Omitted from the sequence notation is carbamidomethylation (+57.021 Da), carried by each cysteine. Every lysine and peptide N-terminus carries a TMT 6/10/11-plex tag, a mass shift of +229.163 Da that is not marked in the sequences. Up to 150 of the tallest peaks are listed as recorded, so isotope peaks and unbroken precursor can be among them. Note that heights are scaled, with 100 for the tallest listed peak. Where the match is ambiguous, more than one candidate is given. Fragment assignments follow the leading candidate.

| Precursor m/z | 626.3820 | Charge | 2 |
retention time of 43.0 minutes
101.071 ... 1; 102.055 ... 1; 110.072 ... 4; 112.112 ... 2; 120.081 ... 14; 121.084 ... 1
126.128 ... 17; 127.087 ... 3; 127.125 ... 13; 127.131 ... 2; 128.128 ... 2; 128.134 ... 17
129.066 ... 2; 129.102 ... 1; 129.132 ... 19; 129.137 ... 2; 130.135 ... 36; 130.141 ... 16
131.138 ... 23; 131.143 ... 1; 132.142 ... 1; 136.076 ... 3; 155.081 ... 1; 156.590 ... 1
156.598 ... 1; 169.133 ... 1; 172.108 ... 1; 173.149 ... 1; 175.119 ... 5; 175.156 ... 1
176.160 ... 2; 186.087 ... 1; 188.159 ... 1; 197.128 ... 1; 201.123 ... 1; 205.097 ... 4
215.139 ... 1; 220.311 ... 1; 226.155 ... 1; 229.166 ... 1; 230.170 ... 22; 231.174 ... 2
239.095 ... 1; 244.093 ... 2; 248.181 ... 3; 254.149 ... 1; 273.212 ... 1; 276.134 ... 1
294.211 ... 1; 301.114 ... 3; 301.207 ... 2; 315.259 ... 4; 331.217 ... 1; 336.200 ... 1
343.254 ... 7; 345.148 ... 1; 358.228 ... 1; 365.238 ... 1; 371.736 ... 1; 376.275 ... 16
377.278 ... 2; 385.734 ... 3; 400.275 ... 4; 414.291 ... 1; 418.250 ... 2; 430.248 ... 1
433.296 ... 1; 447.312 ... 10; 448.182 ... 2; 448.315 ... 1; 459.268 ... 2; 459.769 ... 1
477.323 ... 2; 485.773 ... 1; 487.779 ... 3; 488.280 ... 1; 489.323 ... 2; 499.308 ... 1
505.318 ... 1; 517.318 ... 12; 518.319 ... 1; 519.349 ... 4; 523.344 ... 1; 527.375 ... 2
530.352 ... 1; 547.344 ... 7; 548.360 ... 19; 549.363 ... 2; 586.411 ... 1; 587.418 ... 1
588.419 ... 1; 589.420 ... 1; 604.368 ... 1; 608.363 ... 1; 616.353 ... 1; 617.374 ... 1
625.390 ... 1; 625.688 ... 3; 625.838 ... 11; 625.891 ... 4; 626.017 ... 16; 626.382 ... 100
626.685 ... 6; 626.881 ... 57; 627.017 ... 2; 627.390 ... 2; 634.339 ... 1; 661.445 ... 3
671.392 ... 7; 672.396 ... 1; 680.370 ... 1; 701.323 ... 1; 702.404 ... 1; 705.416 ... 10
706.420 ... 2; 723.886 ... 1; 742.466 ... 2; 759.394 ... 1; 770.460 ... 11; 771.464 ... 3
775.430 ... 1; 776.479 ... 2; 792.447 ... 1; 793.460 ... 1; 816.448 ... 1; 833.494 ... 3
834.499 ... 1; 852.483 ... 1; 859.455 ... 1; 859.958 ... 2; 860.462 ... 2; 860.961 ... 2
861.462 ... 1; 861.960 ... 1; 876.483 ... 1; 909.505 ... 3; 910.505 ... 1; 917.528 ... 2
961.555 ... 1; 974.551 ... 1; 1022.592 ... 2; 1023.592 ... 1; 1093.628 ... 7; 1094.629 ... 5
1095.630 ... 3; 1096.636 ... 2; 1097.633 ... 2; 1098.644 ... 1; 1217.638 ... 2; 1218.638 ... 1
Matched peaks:
y1+ 376.275
y2+ 477.323
y3+ 608.363
y4+ 705.416
y5+ 852.483
y6+ 909.505
b1+ 343.254
b2+ 400.275
b3+ 547.344
b5+ 775.430
b6+ 876.483
a1+ 315.259
a3+ 519.349
prec-H2O++ 617.374
prec++ 626.382
immonium F 120.081
whole tag 230.170
reporter 126.128
reporter 127.125
reporter 127.131
reporter 128.128
reporter 128.134
reporter 129.132
reporter 129.137
reporter 130.135
reporter 130.141
reporter 131.138
reporter 131.143
immonium F isotope 121.084
reporter isotope 132.142
whole tag isotope 231.174
y1+ isotope 377.278
prec++ isotope 626.881
y4+ isotope 706.420
y6+ isotope 910.505
Suggested sequence: LGFPMTK
Assignment confidence: 99%
Other contenders: none found
Mods: only the fixed ones; Elemental formula: C53[13C]8H100N10[15N]2O13S; Monoisotopic mass: 1250.7463 Da; Mass error: +2.5 ppm; From protein: Precorrin-2 C(20)-methyltransferase (cobI, A0ABX6NEV3); Protein's organism: Oceanidesulfovibrio marinus; Order not fixed by the main ion series: none
Probable co-eluting peptide: TSVPGVFGAGDITAK (3+), giving b2+ 418.250, y2+ 447.312, b3+ 517.318, y3+ 548.360, y4+ 661.445, b5+ 671.392, b6+ 770.460, y6+ 833.494, b7+ 917.528, y8+ 961.555, b8+ 974.551, b11+ 1217.638

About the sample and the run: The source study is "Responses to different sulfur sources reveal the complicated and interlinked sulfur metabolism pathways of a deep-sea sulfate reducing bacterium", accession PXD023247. Species of origin: Oceanidesulfovibrio marinus. Conditions of this sample: run type: fraction series; strain: CS1; material: cells. The peptides result from digestion with trypsin. Measured on Q Exactive Plus (HCD).